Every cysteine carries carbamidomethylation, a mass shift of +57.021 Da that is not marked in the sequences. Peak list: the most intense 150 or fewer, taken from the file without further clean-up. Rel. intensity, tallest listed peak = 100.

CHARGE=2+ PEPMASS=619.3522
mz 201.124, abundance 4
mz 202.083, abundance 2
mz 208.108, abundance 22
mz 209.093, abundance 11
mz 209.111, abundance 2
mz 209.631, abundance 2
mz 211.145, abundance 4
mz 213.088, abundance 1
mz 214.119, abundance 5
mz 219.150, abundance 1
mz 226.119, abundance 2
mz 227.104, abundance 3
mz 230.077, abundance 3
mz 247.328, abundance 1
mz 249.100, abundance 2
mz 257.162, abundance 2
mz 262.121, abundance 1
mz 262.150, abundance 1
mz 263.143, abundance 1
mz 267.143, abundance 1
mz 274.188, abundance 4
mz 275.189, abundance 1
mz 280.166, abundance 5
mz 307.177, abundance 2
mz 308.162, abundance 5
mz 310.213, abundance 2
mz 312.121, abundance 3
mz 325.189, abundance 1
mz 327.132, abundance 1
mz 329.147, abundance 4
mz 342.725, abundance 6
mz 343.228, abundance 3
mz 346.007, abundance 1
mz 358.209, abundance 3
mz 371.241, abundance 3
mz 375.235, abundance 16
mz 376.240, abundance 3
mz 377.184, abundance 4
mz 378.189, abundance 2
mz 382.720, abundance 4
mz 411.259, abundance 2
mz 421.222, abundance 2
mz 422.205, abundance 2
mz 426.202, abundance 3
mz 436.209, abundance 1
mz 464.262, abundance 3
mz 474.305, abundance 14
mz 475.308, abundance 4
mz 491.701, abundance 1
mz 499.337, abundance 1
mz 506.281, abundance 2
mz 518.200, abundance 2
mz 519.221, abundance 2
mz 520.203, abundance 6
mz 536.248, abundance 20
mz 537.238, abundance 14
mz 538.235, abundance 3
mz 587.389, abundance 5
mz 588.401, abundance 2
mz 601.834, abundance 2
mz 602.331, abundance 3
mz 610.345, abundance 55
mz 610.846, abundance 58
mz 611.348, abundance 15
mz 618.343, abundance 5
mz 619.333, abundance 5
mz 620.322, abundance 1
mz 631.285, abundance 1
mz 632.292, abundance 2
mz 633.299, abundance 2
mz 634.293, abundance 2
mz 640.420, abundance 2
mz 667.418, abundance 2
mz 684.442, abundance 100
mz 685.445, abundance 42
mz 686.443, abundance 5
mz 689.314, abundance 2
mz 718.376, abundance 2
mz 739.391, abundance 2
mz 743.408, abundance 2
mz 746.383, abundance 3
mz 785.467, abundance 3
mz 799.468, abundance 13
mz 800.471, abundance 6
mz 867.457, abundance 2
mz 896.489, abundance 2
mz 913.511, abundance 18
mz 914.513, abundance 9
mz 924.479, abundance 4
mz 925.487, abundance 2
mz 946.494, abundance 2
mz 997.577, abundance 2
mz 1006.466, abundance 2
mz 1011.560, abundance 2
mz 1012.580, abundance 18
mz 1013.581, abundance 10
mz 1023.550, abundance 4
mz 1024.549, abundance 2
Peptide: QPVNDPIVTVR
Est. probability: 0.99
PTMs: none | Formula: C54H92N16O17 | Calculated mass: 1236.6826 Da | Precursor error: +5.8 ppm | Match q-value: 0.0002 | Protein: Carboxylic ester hydrolase (LOC113510373, A0A6J1W9F9) | Residues: 27-37 | Taxon: Galleria mellonella | Precursor neutral mass: 1236.690 Da | Order not fixed by the main ion series: Q1-P2, V10-R11
Ion assignments:
  274.188 y2 +VR
  375.235 y3 +T
  474.305 y4 +V
  587.389 y5 +I
  684.442 y6 +P
  342.725 y6++
  799.468 y7 +D
  913.511 y8 +N
  1012.580 y9 +V
  226.119 b2 +QP
  325.189 b3 +V
  257.162 y2-NH3
  358.209 y3-NH3
  667.418 y6-NH3
  896.489 y8-NH3
  208.108 b2-H2O
  209.093 b2-NH3
  307.177 b3-H2O
  308.162 b3-NH3
  421.222 b4-H2O
  422.205 b4-NH3
  536.248 b5-H2O
  633.299 b6-H2O
  746.383 b7-H2O
  946.494 b9-H2O
  610.345 p-H2O++
  201.124 int VT
  202.083 int ND-CO
  211.145 int PI
  213.088 int DP
  214.119 int VN
  230.077 int ND
  310.213 int PIV
  327.132 int NDP
  329.147 int VND
  411.259 int PIVT
  426.202 int PVND
  209.111 b2-H2O M+1
  275.189 y2 M+1
  343.228 y6++ M+1
  376.240 y3 M+1
  475.308 y4 M+1
  610.846 p-H2O++ M+1
  611.348 p-H2O++ M+2
  685.445 y6 M+1
  686.443 y6 M+2
  800.471 y7 M+1
  914.513 y8 M+1
  1013.581 y9 M+1

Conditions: The material is from Galleria mellonella. Saliva diluted in Tris-Cl/NaCl/DTT/glycerol buffer; tryptic peptides separated on Easy-nLC 1000 with PepMap C18 (15 cm), 60 min gradient; Q Exactive HF, data-dependent top-15 HCD, positive mode; Sequest/Proteome Discoverer search. Conditions of this sample: material: saliva; time: larva; medium: beeswax. Protease: trypsin. The experiment used Q Exactive HF as its mass spectrometer.